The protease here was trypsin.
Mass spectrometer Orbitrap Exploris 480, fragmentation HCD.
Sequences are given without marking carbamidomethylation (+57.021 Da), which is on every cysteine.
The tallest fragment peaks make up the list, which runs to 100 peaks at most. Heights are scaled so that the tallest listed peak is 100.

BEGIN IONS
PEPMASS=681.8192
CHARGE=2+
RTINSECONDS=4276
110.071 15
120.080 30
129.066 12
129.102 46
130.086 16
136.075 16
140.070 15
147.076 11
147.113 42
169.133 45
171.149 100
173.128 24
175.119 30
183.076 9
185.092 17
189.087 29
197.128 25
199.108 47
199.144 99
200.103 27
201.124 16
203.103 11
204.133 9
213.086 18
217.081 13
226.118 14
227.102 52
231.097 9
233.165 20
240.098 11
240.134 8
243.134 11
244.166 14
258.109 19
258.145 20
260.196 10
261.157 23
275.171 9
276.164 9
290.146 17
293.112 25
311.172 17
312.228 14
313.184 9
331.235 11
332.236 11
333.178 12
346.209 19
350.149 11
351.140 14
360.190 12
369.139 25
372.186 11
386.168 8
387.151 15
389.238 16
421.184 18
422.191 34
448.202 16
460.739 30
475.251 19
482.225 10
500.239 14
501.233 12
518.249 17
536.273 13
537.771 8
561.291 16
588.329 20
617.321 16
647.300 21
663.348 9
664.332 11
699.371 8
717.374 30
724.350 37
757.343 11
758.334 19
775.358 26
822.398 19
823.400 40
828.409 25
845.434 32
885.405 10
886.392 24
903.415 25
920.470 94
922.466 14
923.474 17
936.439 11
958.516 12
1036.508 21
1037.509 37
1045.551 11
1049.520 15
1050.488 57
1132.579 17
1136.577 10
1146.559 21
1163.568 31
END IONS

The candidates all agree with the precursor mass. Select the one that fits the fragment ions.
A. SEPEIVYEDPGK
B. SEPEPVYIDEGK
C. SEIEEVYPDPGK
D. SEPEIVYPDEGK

B
b and y ions with a match: 7 for A, 11 for B, 4 for C and 9 for D.

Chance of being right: 90%
Peak identities:
147.11 → y1
204.13 → y2
333.18 → y3
448.20 → y4
561.29 → y5
724.35 → y6
920.47 → y8
460.74 → y8++
1049.52 → y9
1146.56 → y10
217.08 → b2
129.10 → y1-H2O
130.09 → y1-NH3
189.09 → a2
136.08 → imm Y